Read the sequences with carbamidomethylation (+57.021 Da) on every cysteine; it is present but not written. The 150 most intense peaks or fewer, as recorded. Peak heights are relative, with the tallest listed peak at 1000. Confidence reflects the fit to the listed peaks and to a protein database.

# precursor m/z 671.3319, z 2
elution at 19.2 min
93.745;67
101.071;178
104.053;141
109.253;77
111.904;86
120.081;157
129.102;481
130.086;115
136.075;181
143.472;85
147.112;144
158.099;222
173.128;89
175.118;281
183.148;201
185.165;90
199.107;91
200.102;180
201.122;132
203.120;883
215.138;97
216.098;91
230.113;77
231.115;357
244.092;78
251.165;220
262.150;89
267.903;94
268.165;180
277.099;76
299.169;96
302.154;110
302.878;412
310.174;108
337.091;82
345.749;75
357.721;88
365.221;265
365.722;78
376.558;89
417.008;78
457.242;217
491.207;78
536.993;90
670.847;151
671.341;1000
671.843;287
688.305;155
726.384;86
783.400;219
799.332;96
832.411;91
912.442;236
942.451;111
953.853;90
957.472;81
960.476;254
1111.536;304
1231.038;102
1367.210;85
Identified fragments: y1 = 147.112 | y2 = 310.174 | y3 = 457.242 | y6 = 726.384 | y7 = 783.400 | y8 = 912.442 | y10 = 1111.536 | b2 = 231.115 | b3 = 302.154 | y1-H2O = 129.102 | y1-NH3 = 130.086 | a2 = 203.120 | internal VAQ = 299.169 | imm Q = 101.071 | imm M = 104.053 | imm F = 120.081 | imm Y = 136.075
Match: MVAQEGPTAFYK
Match confidence: fairly high, 90%
PTMs: none | Monoisotopic mass: 1340.6435 Da | Backbone bonds with an ion: 8 of 11 | Protein: Putative mitochondrial transporter UCP3 (Ucp3, P56501) | Taxon: Mus musculus | Residues whose order the peaks leave open: M1-V2, P7-A9

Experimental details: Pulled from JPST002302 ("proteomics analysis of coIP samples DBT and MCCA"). The sample originates from Mus musculus. Conditions of this sample: treatment: anti-DBT antibody pull-down. Digestion was done with trypsin. Instrument = Q Exactive; fragmentation = HCD.